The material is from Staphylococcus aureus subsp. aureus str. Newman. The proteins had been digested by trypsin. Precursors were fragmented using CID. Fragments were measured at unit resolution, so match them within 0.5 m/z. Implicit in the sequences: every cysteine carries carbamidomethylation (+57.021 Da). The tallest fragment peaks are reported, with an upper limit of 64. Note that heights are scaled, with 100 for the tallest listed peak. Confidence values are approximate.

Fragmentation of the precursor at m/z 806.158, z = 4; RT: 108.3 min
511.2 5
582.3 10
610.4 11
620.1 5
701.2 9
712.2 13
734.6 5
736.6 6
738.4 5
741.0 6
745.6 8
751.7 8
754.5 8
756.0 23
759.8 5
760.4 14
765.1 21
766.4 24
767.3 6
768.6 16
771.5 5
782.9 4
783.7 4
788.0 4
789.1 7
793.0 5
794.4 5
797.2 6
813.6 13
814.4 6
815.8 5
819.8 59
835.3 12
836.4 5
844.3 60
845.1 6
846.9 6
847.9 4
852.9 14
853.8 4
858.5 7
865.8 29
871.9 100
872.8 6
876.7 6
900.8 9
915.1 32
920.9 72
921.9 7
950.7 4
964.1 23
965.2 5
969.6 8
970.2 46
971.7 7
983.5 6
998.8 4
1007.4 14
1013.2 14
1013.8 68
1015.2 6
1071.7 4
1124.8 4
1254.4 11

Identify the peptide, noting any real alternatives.
AIMFFGVPNSKDDIGTGAYIHDGVIQQATR (99%)

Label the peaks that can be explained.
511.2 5 unassigned
582.3 10 a5
610.4 11 b5
620.1 5 unassigned
701.2 9 y12^2
712.2 13 b13^2
734.6 5 unassigned
736.6 6 unassigned
738.4 5 unassigned
741.0 6 unassigned
745.6 8 unassigned
751.7 8 unassigned
754.5 8 unassigned
756.0 23 unassigned
759.8 5 unassigned
760.4 14 unassigned
765.1 21 y14^2
766.4 24 b7
767.3 6 b7 iso1
768.6 16 b14^2
771.5 5 unassigned
782.9 4 unassigned
783.7 4 unassigned
788.0 4 unassigned
789.1 7 unassigned
793.0 5 unassigned
794.4 5 unassigned
797.2 6 unassigned
813.6 13 unassigned
814.4 6 unassigned
815.8 5 unassigned
819.8 59 y23^3
835.3 12 unassigned
836.4 5 unassigned
844.3 60 y16^2
845.1 6 unassigned
846.9 6 unassigned
847.9 4 unassigned
852.9 14 unassigned
853.8 4 unassigned
858.5 7 unassigned
865.8 29 unassigned
871.9 100 y25^3
872.8 6 unassigned
876.7 6 unassigned
900.8 9 y17^2
915.1 32 unassigned
920.9 72 y26^3
921.9 7 unassigned
950.7 4 unassigned
964.1 23 unassigned
965.2 5 unassigned
969.6 8 unassigned
970.2 46 unassigned
971.7 7 unassigned
983.5 6 unassigned
998.8 4 unassigned
1007.4 14 unassigned
1013.2 14 y28^3
1013.8 68 unassigned
1015.2 6 unassigned
1071.7 4 unassigned
1124.8 4 y10
1254.4 11 unassigned

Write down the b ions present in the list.
b5, b7, b13 and b14.

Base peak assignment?
The peak at m/z 871.9 comes from y25^3, that is, the last 25 residues (GVPNSKDDIGTGAYIHDGVIQQATR), charge 3+.

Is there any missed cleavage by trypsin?
Uncut after K11; total 1.